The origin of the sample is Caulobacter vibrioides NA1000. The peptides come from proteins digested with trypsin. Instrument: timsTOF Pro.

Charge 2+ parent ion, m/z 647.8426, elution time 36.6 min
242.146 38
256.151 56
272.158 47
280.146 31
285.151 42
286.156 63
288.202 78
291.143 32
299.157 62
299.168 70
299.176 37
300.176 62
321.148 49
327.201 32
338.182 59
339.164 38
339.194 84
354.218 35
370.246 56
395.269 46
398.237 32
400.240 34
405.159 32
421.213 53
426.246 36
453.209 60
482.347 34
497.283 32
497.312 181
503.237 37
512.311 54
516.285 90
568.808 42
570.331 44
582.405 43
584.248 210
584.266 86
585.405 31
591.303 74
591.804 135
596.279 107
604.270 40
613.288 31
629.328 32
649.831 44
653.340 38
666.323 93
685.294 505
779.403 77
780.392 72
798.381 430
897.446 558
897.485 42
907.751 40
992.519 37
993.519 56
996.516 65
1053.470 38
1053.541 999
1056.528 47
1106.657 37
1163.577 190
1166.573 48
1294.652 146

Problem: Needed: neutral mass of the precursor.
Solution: Evaluating 2 × (m/z − 1.00728) gives 1293.671 Da.

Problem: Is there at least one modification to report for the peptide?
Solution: No modification to report.

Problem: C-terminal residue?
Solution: R (arginine).

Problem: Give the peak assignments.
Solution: 453.209 y3, 584.248 y4, 685.294 y5, 798.381 y6, 897.446 y7, 996.516 y8, 1053.541 y9, 591.303 y10++, 242.146 b2, 299.168 b3, 398.237 b4, 497.312 b5, 1163.577 y10-H2O, 370.246 a4

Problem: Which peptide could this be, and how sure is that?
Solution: IQGVVLTMYDR, 0.98

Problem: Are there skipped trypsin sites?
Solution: No site was missed.

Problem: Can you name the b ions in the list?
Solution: b2, b3, b4 and b5.